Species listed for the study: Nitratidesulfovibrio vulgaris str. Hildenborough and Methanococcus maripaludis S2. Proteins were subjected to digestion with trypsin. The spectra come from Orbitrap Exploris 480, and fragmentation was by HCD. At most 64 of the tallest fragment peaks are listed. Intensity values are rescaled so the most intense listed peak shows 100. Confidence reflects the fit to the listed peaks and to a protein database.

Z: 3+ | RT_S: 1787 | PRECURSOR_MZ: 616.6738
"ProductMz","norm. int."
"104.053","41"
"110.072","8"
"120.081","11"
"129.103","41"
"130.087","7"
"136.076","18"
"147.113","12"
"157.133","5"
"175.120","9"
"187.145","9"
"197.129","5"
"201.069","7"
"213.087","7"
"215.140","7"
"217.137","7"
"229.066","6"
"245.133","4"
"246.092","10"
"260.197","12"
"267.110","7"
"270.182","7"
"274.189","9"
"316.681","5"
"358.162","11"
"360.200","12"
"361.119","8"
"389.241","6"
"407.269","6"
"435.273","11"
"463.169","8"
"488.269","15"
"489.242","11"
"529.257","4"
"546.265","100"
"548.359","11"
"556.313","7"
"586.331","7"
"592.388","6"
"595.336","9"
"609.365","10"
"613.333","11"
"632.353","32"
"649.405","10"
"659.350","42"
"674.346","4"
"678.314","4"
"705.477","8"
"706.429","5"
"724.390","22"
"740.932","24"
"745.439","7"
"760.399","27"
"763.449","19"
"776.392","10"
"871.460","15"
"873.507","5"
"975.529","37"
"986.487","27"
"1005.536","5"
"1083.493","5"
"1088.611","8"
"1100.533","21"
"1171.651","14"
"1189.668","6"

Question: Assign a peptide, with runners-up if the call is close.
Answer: ALIHITGGPDLTLGEANR 0.99

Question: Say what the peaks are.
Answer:
546.265 y5+
659.350 y6+
975.529 b10+
760.399 y7+
763.449 b8+
488.269 b10++
1171.651 b12-H2O+
360.200 y3+
489.242 y4+
435.273 b4+
548.359 b5+
649.405 b6+
187.145 int. IT-CO
595.336 b12++
175.120 y1+
110.072 H immonium
1088.611 b11+
586.331 b12-H2O++
215.140 int. IT
213.087 int. PD
745.439 b8-H2O+
1189.668 b12+
157.133 a2+
197.129 int. IT-H2O
706.429 b7+

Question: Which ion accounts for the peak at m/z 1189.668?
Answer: It is b12+ at m/z 1189.668: the first 12 residues (ALIHITGGPDLT), charge 1+.

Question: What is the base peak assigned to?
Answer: m/z 546.265 is assigned as y5+, that is, the last 5 residues (GEANR), charge 1+.